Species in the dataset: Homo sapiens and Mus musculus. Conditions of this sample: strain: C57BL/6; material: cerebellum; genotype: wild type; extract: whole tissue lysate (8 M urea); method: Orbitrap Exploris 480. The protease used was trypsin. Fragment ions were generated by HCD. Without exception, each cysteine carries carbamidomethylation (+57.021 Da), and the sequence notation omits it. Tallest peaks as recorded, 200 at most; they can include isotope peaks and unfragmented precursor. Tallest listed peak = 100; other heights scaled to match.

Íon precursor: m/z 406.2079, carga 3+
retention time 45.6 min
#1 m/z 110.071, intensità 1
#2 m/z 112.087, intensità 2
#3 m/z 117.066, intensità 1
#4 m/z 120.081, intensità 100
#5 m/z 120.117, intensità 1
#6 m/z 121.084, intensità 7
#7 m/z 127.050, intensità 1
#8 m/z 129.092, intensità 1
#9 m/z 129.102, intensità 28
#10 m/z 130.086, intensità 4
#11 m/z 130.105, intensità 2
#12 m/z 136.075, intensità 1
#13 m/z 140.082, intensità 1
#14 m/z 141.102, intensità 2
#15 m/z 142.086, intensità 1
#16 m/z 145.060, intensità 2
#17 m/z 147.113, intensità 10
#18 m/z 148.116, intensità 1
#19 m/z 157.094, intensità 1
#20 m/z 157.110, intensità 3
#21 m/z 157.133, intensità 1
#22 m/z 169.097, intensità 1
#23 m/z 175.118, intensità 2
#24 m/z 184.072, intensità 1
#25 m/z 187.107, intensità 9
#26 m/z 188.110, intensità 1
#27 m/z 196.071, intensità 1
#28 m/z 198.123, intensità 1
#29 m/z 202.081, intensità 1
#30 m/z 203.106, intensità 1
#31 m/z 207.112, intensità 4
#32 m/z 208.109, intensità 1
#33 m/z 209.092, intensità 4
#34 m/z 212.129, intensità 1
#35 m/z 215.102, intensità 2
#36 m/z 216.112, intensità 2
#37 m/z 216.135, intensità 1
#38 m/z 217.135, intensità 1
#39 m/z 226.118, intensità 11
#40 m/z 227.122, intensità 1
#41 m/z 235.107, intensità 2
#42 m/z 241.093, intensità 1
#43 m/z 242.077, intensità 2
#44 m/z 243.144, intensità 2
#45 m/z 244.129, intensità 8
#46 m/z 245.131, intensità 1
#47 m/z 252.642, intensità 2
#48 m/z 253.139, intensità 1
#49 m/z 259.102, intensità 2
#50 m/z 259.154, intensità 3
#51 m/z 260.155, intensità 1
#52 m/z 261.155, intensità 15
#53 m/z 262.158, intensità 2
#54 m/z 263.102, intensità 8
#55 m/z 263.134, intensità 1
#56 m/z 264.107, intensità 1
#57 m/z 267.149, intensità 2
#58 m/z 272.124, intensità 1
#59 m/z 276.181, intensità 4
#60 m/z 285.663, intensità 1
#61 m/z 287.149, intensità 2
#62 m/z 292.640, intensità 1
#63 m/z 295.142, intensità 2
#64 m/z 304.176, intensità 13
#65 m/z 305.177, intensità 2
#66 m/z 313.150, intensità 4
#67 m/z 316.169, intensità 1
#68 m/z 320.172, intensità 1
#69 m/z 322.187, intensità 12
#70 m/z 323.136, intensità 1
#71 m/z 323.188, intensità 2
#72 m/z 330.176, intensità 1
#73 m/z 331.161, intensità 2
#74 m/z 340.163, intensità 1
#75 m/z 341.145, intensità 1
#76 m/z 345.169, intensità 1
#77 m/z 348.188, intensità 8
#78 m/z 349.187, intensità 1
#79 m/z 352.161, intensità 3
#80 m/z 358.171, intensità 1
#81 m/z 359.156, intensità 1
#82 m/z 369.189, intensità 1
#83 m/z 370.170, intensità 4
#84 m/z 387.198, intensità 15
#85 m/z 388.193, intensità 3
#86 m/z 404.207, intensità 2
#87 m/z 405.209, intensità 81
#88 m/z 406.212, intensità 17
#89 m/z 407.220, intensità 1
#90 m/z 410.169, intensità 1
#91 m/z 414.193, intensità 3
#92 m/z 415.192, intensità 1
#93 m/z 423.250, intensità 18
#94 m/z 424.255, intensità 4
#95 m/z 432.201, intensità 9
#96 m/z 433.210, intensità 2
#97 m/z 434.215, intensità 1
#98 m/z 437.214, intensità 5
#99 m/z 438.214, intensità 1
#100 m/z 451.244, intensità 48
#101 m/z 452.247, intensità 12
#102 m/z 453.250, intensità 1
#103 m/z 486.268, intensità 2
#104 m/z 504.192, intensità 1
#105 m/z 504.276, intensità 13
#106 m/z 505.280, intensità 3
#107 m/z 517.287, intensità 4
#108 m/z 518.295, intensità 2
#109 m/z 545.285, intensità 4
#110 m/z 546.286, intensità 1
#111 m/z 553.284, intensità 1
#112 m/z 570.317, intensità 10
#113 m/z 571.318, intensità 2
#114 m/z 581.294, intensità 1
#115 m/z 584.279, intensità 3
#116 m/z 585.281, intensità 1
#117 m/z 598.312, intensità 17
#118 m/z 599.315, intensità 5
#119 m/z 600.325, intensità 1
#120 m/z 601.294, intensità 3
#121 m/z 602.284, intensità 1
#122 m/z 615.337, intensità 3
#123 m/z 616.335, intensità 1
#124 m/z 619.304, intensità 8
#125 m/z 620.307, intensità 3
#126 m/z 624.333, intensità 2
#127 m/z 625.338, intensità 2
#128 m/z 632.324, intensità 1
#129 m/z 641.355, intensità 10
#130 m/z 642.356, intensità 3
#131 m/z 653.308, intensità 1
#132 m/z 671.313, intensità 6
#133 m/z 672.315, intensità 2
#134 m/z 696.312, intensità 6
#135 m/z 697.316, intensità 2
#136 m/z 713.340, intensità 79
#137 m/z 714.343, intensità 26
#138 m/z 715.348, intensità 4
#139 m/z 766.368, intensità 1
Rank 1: RFFFDVGSNK [confident, 99%]
Mods: none | Error: -1.5 ppm | Explained intensity: 68% | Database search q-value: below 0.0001 | Neutral mass: 1215.602 Da
Fragment matches:
y1 +K: 147.113
y2 +N: 261.155
y3 +S: 348.188
y4++ +G: 203.106
y5 +V: 504.276
y5++: 252.642
y6 +D: 619.304
y7 +F: 766.368
b2 +RF: 304.176
b3 +F: 451.244
b4 +F: 598.312
b5 +D: 713.340
y1-H2O: 129.102
y1-NH3: 130.086
y2-H2O: 243.144
y2-NH3: 244.129
y3-H2O: 330.176
y3-NH3: 331.161
y4-H2O: 387.198
y5-H2O: 486.268
y6-H2O: 601.294
b2-NH3: 287.149
b5-NH3: 696.312
a2: 276.181
a3: 423.250
a4: 570.317
internal GS-CO: 117.066
internal GS-H2O: 127.050
internal GS: 145.060
internal SN-H2O: 184.072
internal DV-CO: 187.107
internal SN: 202.081
internal DV: 215.102
internal FD-CO: 235.107
internal GSN-H2O: 241.093
internal GSN: 259.102
internal FD: 263.102
internal FF-CO: 267.149
internal DVG: 272.124
internal FF: 295.142
internal VGSN: 358.171
internal DVGS: 359.156
internal FFD: 410.169
imm(R-NH3): 112.087
imm(F): 120.081
imm(F) iso1: 121.084
y1-H2O iso1: 130.105
y1 iso1: 148.116
internal DV-CO iso1: 188.110
y2-NH3 iso1: 245.131
y2 iso1: 262.158
internal FD iso1: 264.107
b2 iso1: 305.177
y3 iso1: 349.187
a3 iso1: 424.255
b3 iso1: 452.247
b3 iso2: 453.250
y5 iso1: 505.280
a4 iso1: 571.318
b4 iso1: 599.315
y6 iso1: 620.307
b5-NH3 iso1: 697.316
b5 iso1: 714.343
b5 iso2: 715.348